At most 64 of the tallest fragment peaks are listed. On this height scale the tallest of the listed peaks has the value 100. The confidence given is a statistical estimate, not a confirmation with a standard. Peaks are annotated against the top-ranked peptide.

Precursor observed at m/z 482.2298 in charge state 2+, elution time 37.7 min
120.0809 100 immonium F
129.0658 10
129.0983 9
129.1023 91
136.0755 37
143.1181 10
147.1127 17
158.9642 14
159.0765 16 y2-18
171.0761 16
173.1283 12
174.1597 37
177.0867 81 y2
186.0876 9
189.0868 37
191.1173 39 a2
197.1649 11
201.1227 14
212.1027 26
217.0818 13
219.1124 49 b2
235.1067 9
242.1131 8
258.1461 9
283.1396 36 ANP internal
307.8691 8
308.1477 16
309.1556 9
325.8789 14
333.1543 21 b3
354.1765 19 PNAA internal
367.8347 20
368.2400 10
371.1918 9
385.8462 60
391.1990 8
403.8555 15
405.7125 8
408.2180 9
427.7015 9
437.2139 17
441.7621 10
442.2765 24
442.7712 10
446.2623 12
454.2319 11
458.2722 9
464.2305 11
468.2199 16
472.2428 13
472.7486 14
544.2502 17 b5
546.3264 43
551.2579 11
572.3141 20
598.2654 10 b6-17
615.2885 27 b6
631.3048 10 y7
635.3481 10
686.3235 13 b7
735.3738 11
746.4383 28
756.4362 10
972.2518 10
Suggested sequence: FANPNAATSA (confidence 0.99)
PTMs: none
Chemical formula: C41H62N12O15
Theoretical neutral mass: 962.4458 Da
Precursor error: -0.7 ppm
Intensity explained: 33%
Backbone bonds with an ion: 6 of 9
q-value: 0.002
Peptide ends: one end was not made by the enzyme

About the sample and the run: Cleaved with trypsin. Mass spectrometer used: Q Exactive HF.